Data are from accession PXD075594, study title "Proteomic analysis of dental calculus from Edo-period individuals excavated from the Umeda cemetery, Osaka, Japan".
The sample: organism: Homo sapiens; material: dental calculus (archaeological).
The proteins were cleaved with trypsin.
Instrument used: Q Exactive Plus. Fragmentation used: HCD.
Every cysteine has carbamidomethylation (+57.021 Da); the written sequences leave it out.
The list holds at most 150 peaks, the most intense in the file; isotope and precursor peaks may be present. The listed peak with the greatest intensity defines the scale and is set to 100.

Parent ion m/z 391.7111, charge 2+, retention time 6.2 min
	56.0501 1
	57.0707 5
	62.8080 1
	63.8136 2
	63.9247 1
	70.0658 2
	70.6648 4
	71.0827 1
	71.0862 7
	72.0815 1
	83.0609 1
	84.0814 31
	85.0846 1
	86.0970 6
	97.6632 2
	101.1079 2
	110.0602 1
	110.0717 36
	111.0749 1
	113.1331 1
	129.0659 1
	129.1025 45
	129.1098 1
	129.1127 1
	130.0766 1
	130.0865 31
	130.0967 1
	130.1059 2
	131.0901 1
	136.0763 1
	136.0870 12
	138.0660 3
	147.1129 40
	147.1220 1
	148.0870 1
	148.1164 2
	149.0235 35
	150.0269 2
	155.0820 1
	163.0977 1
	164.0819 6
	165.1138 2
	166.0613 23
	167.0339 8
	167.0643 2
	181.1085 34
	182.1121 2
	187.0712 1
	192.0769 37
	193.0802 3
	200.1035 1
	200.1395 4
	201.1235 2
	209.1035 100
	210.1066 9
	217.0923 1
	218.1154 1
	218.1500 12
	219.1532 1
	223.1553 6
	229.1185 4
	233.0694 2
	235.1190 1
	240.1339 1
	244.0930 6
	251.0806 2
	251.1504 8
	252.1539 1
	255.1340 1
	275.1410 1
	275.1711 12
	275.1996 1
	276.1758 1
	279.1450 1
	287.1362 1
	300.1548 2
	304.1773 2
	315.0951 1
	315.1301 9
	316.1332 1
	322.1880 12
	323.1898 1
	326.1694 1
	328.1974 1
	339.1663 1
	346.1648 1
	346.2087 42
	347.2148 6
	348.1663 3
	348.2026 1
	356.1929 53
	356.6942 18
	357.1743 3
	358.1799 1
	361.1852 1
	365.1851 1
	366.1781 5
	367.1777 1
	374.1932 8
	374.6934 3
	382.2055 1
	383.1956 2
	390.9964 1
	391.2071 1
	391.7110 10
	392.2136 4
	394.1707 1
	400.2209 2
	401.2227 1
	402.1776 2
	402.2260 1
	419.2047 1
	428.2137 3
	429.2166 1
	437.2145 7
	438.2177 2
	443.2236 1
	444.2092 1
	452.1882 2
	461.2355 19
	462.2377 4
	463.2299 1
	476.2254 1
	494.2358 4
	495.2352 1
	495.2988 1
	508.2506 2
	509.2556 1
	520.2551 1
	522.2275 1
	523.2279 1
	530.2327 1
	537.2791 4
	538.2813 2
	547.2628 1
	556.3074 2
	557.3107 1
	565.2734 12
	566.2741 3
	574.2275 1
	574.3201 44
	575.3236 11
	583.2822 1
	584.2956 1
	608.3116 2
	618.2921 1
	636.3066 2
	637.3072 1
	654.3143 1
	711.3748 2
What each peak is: {"147.1129": "y1 +K", "218.1500": "y2 +A", "275.1711": "y3 +G", "346.2087": "y4 +A", "461.2355": "y5 +D", "574.3201": "y6 +L", "711.3748": "y7 +H", "356.1929": "y7++", "209.1035": "b2 +AH", "322.1880": "b3 +L", "437.2145": "b4 +D", "508.2506": "b5 +A", "565.2734": "b6 +G", "636.3066": "b7 +A", "129.1025": "y1-H2O", "130.0865": "y1-NH3", "200.1395": "y2-H2O", "201.1235": "y2-NH3", "328.1974": "y4-H2O", "443.2236": "y5-H2O", "444.2092": "y5-NH3", "556.3074": "y6-H2O", "304.1773": "b3-H2O", "419.2047": "b4-H2O", "547.2628": "b6-H2O", "181.1085": "a2", "537.2791": "a6", "608.3116": "a7", "383.1956": "precursor-NH3++", "391.7110": "precursor++", "129.0659": "int(AG)", "187.0712": "int(DA)", "200.1035": "int(AGA)", "223.1553": "int(HL-CO)", "229.1185": "int(LD)", "244.0930": "int(DAG)", "251.1504": "int(HL)", "300.1548": "int(LDA)", "315.1301": "int(DAGA)", "357.1743": "int(LDAG)", "366.1781": "int(HLD)", "84.0814": "imm. K-NH3", "86.0970": "imm. L/I", "101.1079": "imm. K", "110.0717": "imm. H", "85.0846": "imm. K-NH3 M+1", "111.0749": "imm. H M+1", "131.0901": "y1-NH3 M+1", "148.1164": "y1 M+1", "182.1121": "a2 M+1", "210.1066": "b2 M+1", "219.1532": "y2 M+1", "252.1539": "int(HL) M+1", "276.1758": "y3 M+1", "316.1332": "int(DAGA) M+1", "323.1898": "b3 M+1", "347.2148": "y4 M+1", "356.6942": "y7++ M+1", "358.1799": "int(LDAG) M+1", "367.1777": "int(HLD) M+1", "392.2136": "precursor++ M+1", "438.2177": "b4 M+1", "462.2377": "y5 M+1", "509.2556": "b5 M+1", "538.2813": "a6 M+1", "557.3107": "y6-H2O M+1", "566.2741": "b6 M+1", "575.3236": "y6 M+1", "637.3072": "b7 M+1"}
Rank 1: AHLDAGAK
Reliability: weak, 50%
Also possible: AHIDAGAK (weak, 50%)
Neutral mass: 781.408 Da